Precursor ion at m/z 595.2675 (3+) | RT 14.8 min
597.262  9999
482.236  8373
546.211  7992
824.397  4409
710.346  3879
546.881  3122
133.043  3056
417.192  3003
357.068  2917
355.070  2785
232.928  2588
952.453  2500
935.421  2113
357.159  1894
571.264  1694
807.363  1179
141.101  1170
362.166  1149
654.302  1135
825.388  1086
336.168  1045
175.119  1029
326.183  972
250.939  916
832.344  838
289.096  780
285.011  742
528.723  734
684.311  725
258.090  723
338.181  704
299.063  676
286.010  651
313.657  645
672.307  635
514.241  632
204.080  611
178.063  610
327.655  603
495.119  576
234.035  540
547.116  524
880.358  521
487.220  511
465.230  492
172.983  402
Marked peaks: 175.12: y1; 338.18: y2; 482.24: y4; 597.26: y5; 710.35: y6; 824.40: y7; 952.45: y8; 684.31: y12++; 417.19: b3; 514.24: b4; 571.26: b5; 672.31: b6; 832.34: b7; 807.36: y7-NH3; 935.42: y8-NH3; 654.30: b6-H2O; 327.66: b6-H2O++; 528.72: b9-H2O++; 289.10: internal C[+57.0215]Q; 133.04: C(cam) immonium
Top hit: [+57.0215]-KC[+57.0215]APGTC[+57.0215]QNLDGSYR (0.60); K[+57.0215]C[+57.0215]APGTC[+57.0215]QNLDGSYR (0.15)
Too few site-determining ions to place the modification firmly.
Precursor neutral mass: 1782.781 Da

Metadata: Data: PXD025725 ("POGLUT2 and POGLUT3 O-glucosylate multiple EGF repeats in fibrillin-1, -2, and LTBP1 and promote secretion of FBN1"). The sample comes from Homo sapiens. Recorded for this sample: strain: HEK293T; material: recombinant protein purified from conditioned medium; genotype: wild type; protein: FBN1 C-terminal fragment. The peptides result from digestion with trypsin. The mass spectrometer used was Q Exactive, with HCD as the fragmentation method.